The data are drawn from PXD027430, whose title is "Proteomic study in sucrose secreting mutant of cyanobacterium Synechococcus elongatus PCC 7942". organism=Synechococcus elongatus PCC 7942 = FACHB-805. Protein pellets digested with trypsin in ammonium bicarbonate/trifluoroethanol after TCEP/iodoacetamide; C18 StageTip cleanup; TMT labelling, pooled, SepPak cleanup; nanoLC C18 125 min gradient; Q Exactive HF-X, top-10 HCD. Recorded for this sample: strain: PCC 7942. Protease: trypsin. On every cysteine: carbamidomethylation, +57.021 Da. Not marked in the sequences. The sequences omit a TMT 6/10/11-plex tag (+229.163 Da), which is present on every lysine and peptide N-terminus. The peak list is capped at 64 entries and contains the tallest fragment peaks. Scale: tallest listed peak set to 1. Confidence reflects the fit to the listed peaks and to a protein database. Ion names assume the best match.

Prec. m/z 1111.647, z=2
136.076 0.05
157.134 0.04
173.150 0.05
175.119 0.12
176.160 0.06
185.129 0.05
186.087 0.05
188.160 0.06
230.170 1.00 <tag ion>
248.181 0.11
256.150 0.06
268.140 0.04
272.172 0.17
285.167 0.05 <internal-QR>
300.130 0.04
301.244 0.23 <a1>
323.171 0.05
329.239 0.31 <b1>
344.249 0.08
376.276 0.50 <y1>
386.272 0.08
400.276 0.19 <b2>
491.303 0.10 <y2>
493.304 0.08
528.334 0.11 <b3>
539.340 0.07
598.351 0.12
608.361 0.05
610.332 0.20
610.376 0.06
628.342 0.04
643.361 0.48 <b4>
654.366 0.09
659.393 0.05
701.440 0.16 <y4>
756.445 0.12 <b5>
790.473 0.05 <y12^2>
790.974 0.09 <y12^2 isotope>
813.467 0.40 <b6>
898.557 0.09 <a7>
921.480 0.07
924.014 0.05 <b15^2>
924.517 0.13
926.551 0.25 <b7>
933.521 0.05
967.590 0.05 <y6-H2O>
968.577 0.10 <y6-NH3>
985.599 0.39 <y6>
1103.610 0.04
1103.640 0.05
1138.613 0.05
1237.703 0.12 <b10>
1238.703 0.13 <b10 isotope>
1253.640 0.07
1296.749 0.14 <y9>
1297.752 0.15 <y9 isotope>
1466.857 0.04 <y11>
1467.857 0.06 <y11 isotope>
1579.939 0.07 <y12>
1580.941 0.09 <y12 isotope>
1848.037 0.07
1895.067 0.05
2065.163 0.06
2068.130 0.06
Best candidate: VAQDLGIPVDQRPIDK
Est. probability: 99%
Modified residues: only the fixed ones
Formula: C93[13C]8H170N24[15N]2O29
Share of listed intensity explained: 68%
Protein match: Branched-chain-amino-acid aminotransferase (ilvE, Q31PG0)
Species: Synechococcus elongatus
Measured neutral mass: 2221.279 Da
Stretches of unproven order: P8-D10, Q11-R12, P13-I14